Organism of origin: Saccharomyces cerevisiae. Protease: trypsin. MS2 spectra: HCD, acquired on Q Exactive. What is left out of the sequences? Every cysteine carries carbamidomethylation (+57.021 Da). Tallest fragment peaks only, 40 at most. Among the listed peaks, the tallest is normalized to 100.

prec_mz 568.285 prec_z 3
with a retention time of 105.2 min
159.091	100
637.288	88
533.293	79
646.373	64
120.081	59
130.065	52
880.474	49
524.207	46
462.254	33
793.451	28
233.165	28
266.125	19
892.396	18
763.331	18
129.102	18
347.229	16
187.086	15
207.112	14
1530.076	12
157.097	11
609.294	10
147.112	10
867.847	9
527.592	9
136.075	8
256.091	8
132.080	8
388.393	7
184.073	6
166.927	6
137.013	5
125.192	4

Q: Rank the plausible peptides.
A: HQEELWSFIADSLK
Conf.: 0.99
Could also be: none close

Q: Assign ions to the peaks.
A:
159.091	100 [immonium W]
637.288	88 [b(5)]
533.293	79 [y(5)]
646.373	64 [y(6)]
120.081	59 [immonium F]
130.065	52 [unassigned]
880.474	49 [y(8)]
524.207	46 [b(4)]
462.254	33 [y(4)]
793.451	28 [y(7)]
233.165	28 [unassigned]
266.125	19 [b(2)]
892.396	18 [b(7)-H2O]
763.331	18 [unassigned]
129.102	18 [y(1)-H2O]
347.229	16 [y(3)]
187.086	15 [unassigned]
207.112	14 [unassigned]
1530.076	12 [unassigned]
157.097	11 [unassigned]
609.294	10 [a(5)]
147.112	10 [y(1)]
867.847	9 [unassigned]
527.592	9 [unassigned]
136.075	8 [unassigned]
256.091	8 [unassigned]
132.080	8 [unassigned]
388.393	7 [unassigned]
184.073	6 [unassigned]
166.927	6 [unassigned]
137.013	5 [unassigned]
125.192	4 [unassigned]